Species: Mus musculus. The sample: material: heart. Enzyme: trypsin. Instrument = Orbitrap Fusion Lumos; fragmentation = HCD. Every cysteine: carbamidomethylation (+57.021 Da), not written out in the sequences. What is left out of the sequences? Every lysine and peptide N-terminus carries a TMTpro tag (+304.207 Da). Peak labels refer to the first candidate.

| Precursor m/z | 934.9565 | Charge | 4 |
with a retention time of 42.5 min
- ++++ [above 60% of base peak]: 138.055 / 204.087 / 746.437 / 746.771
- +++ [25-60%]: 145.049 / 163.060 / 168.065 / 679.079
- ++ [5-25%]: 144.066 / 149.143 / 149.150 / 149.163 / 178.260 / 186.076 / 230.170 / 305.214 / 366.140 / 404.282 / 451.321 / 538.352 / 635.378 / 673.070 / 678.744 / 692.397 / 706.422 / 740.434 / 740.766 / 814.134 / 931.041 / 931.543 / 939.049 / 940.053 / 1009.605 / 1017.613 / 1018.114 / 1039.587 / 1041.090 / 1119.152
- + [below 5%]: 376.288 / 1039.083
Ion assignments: HexNAc fragment oxonium (138.055) | HexNAc fragment oxonium (144.066) | HexNAc-2H2O oxonium (168.065) | HexNAc-H2O oxonium (186.076) | HexNAc oxonium (204.087) | cleaved tag (305.214) | HexHexNAc oxonium (366.140) | a1+ (376.288) | b1+ (404.282) | y1+ (451.321) | y2+ (538.352) | b6++ (635.378) | Y0+++ (678.744) | Y0+++ iso1 (679.079) | b7++ (692.397) | b8-NH3++ (740.434) | Y1+++ (746.437) | Y1+++ iso1 (746.771) | Y2+++ (814.134) | Y0++ (1017.613) | Y0++ iso1 (1018.114) | Y1++ (1119.152)
Assignment: VFNGKDN[+1702.5813]ISK
Match probability: 90%
Mods: an N-glycan of composition HexNAc2Hex8 on N7 | Chemical formula: C137[13C]21H261N19[15N]6O75 | Explained intensity: 71% | Taxon: Mus musculus | Observed mass: 3735.797 Da